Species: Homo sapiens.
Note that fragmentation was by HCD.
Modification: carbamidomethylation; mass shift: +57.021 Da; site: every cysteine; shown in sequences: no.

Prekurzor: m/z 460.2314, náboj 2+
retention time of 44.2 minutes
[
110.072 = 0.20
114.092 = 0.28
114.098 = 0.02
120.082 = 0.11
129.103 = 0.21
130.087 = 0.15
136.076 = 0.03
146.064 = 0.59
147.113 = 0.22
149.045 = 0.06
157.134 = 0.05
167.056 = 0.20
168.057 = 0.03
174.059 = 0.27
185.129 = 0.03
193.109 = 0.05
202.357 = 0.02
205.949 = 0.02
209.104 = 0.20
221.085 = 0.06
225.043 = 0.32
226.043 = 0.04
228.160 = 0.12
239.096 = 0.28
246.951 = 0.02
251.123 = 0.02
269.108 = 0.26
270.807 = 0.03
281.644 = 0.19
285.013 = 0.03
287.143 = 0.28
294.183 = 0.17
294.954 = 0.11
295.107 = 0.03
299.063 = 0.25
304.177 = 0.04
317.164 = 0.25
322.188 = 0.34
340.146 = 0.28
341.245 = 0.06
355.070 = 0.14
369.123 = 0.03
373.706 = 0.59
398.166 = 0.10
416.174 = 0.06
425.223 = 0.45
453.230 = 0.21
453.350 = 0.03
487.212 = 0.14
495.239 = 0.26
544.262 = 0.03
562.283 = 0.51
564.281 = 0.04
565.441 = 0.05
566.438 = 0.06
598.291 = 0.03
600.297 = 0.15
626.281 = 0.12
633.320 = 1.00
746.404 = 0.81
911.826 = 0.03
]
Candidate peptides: {"[Acetyl]-MLAHMFK": "confident"}
PTMs: acetylation on the N-terminus | Chemical formula: C42H66N10O9S2 | Calculated mass: 918.4456 Da | Cleavages seen: 6 of 6 | Neutral mass: 918.448 Da | Residues the ladder does not order: none
Fragment annotation:
y1	147.113
y2	294.183
y3	425.223
y4	562.283
y4^2+	281.644
y5	633.320
y5^2+	317.164
y6	746.404
y6^2+	373.706
b1	174.059
b2	287.143
b4	495.239
b5	626.281
y1-18	129.103
y1-17	130.087
a1	146.064
a5	598.291
int LA-28	157.134
int LA	185.129
int AH	209.104
int HM	269.108
int LAH	322.188
int AHM	340.146
int HMF	416.174
int LAHM	453.230
int AHMF	487.212
Imm-H	110.072
Imm-F	120.082